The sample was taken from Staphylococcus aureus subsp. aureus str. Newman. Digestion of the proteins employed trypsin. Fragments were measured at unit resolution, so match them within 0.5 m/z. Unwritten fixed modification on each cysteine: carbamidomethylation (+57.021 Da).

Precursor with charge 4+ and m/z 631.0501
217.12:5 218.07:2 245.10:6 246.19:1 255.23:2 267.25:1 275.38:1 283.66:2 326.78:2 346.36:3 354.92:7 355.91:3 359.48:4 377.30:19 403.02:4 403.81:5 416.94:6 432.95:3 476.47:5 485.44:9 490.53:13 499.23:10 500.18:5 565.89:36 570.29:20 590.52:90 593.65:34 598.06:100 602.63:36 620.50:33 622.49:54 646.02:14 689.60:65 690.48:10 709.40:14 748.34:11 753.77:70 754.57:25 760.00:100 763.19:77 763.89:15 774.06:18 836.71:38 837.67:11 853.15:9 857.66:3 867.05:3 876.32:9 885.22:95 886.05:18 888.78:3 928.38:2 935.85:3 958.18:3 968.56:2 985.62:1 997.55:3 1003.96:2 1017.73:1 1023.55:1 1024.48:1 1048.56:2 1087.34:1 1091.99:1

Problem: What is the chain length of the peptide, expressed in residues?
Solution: Peptide length = 20 residues.

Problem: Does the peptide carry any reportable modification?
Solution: None to report.

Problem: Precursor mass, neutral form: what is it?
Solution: 2520.171 Da, the result of (m/z minus 1.00728) times 4.

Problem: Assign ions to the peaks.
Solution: 217.12 is a2+ | 245.10 is b2+ | 326.78 is b6++ | 377.30 is b7++ | 485.44 is y3+ | 499.23 is b9++ | 590.52 is y13+++ | 646.02 is y9++ | 689.60 is y10++ | 760.00 is y18+++ | 763.19 is y11++ | 836.71 is y12++ | 857.66 is y6+ | 876.32 is y13-H2O++ or y13-NH3++ | 885.22 is y13++ | 997.55 is b9+ | 1003.96 is y15++

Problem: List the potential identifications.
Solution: DEGGRHTPFFSNYRPQFYFR
P(correct): 99%

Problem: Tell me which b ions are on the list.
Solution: b2, b6, b7 and b9.

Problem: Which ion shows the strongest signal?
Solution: m/z 760.00, ion y18+++, the last 18 residues (GGRHTPFFSNYRPQFYFR), charge 3+.